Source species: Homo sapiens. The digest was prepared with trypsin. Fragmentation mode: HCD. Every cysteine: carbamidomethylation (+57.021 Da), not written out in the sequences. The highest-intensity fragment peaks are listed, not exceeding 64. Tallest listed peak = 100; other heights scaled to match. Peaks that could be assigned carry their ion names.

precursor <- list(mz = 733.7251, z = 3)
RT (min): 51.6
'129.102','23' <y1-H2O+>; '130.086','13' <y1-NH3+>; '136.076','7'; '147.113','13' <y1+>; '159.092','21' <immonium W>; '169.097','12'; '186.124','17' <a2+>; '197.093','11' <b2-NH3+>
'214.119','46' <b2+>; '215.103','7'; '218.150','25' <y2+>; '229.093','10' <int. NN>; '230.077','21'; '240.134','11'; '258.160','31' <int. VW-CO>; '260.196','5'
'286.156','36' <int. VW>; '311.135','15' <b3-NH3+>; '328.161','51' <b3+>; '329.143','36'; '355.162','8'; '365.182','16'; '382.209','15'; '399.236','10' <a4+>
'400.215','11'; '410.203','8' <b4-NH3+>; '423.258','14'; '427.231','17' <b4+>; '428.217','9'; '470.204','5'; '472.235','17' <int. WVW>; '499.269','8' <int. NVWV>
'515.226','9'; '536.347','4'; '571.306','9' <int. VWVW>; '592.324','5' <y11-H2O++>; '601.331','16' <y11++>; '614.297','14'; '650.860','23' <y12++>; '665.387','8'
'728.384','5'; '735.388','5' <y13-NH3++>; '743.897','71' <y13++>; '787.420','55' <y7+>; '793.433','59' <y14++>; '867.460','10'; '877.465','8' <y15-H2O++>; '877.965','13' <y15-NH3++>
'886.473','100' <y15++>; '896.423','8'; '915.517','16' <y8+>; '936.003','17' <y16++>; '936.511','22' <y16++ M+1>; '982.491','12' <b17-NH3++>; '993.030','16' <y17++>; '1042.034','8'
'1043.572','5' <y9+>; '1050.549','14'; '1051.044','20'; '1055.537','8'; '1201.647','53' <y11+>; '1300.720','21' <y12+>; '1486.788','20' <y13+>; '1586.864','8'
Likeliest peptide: VNNVWVWVGTQKPLTEEAK at M+1 (90%)
Mods: none | Molecular formula: C101H156N26O29 | Calculated mass: 2197.1532 Da | Explained intensity: 76% | Order not fixed by the main ion series: V1-N2, G9-T10, P13-E17